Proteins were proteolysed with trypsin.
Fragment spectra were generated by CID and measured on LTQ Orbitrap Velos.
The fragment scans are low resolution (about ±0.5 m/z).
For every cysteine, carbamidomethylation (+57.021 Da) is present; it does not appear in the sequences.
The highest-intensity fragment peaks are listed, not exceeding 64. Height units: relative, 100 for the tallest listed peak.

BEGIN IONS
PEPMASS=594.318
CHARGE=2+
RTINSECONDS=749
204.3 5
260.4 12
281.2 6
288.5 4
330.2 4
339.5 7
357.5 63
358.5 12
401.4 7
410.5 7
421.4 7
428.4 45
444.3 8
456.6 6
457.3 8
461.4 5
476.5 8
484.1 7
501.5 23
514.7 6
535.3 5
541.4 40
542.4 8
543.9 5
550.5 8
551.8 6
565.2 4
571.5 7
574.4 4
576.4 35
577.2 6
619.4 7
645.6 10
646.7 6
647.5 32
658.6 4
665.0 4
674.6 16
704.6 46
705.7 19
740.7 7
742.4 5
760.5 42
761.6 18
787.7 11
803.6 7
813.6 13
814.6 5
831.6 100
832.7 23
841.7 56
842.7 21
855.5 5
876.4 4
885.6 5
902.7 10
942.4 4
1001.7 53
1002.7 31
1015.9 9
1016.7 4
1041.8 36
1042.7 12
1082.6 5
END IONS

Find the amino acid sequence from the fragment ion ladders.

The neutral mass of the precursor (m/z 594.318, 2+) is 1186.621 Da.

Stepping through the y ions from the C-terminus, beginning from water plus a proton (19.018):
y2 260.4: +241.4 = a gap that fits K/Q + L/I (order open)
y3 357.5: +97.1 = P
y4 428.4: +70.9 = A
y6 704.6: +276.2 = a gap that fits E + F, or E + M(+15.99), or L/I + Y (order open)
y7 841.7: +137.1 = H
y8 1001.7: +160.0 = C(+57.02)
Delta (MH+ - last y): 185.9 = a gap that fits W, or A + D, or E + G, or S + V (order open)

Series: b; read from: N-terminus; start: a proton (1.007):
b(n) 647.5: +646.5 = a gap that this step does not resolve
b(n) 760.5: +113.0 = L/I
b(n) 831.6: +71.1 = A
b(n) 1041.8: +210.2 = a gap that fits L/I + P (order open)
(MH+ - H2O) less the final b ion: 127.8 = K/Q

The complement of y 704.6 lies 163.5 from b 647.5: Y
The complement of y 260.4 lies 113.6 from b 1041.8: L/I

Putting the steps together: <185.9>CHYLAPL(K/Q). This is not a full sequence. Any L could be I.

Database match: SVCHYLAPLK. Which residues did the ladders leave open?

185.9 = SV (calculated 186.100)
Total: 1186.617 Da calculated, 1186.621 Da from the precursor.

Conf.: 0.99
Peak labels:
260.4 → y2+
339.5 → y3-H2O+
357.5 → y3+
358.5 → y3+ iso1
410.5 → y4-H2O+
421.4 → y7++
428.4 → y4+
501.5 → y8++
619.4 → a5+
647.5 → b5+
704.6 → y6+
705.7 → y6+ iso1
742.4 → b6-H2O+
760.5 → b6+
761.6 → b6+ iso1
803.6 → a7+
813.6 → b7-H2O+
814.6 → b7-H2O+ iso1
831.6 → b7+
832.7 → b7+ iso1
841.7 → y7+
842.7 → y7+ iso1
1001.7 → y8+
1002.7 → y8+ iso1
1041.8 → b9+
1042.7 → b9+ iso1